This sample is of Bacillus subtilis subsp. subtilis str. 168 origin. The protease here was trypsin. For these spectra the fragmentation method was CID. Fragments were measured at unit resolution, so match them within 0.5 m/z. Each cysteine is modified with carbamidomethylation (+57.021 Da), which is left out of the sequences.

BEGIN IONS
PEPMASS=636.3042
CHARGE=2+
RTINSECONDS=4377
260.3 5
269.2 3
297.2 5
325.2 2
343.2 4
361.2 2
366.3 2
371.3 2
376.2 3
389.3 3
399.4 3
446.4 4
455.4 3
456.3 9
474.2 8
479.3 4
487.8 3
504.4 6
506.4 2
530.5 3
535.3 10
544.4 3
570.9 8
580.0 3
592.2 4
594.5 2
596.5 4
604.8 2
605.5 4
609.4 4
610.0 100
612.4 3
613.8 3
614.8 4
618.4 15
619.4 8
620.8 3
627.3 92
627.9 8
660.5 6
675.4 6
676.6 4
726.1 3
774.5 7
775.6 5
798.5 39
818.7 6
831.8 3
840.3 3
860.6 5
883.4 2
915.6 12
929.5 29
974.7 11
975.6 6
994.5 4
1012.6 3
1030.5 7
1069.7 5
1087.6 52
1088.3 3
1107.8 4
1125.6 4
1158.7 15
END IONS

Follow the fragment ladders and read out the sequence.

From precursor m/z 636.3042 and charge 2+, the neutral mass comes to 1270.594 Da.

y fragments, read from the C-terminus, starting with one water and one proton (19.018):
y2 260.3: +241.3 = a gap (could be K/Q + L/I, in either order)
y3 389.3: +129.0 = E
y4 504.4: +115.1 = D
y6 798.5: +294.1 = a gap (could be F + F, or F + M(+15.99), or M + Y, or M(+15.99) + M(+15.99), in either order)
y7 929.5: +131.0 = M
y8 1030.5: +101.0 = T
y9 1087.6: +57.1 = G
y10 1158.7: +71.1 = A
How far from the last y ion to MH+? 112.9 = L/I

b series from the N-terminal end, starting value H+ (1.007):
b 343.2: +342.2 = a gap (could be R + W, in either order)
b 474.2: +131.0 = M
b 883.4: +409.2 = an unresolved gap
b 1125.6: +242.2 = a gap (could be E + L/I, or K/Q + N, in either order)
MH+ - H2O - last b ion: 128.0 = K/Q

Across the two ladders, b 1125.6 to the complement of y 260.3: 113.3 = L/I

That gives LAGTM[294.1 Da]DEL(K/Q); these steps do not settle the rest. L is written for L/I.

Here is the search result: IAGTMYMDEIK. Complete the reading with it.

- YM: calculated 294.104, observed 294.1
The peptide's calculated mass is 1270.594 Da.

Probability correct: 0.99
What each peak is:
- 260.3: y2
- 325.2: b4-H2O
- 343.2: b4
- 371.3: y3-H2O
- 389.3: y3
- 456.3: b5-H2O
- 474.2: b5
- 504.4: y4
- 535.3: y9-H2O^2
- 570.9: y10-H2O^2
- 609.4: a6
- 618.4: y5-NH3
- 627.3: precursor-H2O^2
- 798.5: y6
- 883.4: b8
- 929.5: y7
- 994.5: b9-H2O
- 1030.5: y8
- 1087.6: y9
- 1125.6: b10
- 1158.7: y10